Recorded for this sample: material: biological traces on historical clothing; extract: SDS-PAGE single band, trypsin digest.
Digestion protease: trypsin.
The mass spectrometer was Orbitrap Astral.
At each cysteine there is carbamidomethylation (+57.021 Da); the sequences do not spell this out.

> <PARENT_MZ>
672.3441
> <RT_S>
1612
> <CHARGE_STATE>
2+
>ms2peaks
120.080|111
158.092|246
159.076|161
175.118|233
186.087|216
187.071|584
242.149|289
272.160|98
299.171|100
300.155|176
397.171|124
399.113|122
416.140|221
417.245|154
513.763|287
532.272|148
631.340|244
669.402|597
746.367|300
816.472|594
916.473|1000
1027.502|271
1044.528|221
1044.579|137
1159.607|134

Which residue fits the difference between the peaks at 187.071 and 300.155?
With a residue mass of 113.084, leucine or isoleucine (L/I) matches the gap of 113.084.

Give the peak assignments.
175.118 is y_1 +R | 417.245 is y_3 +LE | 532.272 is y_4 +D | 631.340 is y_5 +V | 746.367 is y_6 +D | 916.473 is y_8 +GL | 1044.528 is y_9 +Q | 187.071 is b_2 +DA | 300.155 is b_3 +L | 158.092 is y_1-NH3 | 1027.502 is y_9-NH3 | 513.763 is y_9-H2O++ | 159.076 is a_2 | 272.160 is a_3 | 186.087 is internal QG | 242.149 is internal LQ | 299.171 is internal LQG

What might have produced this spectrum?
DALQGLDVDLER [very high, 99%]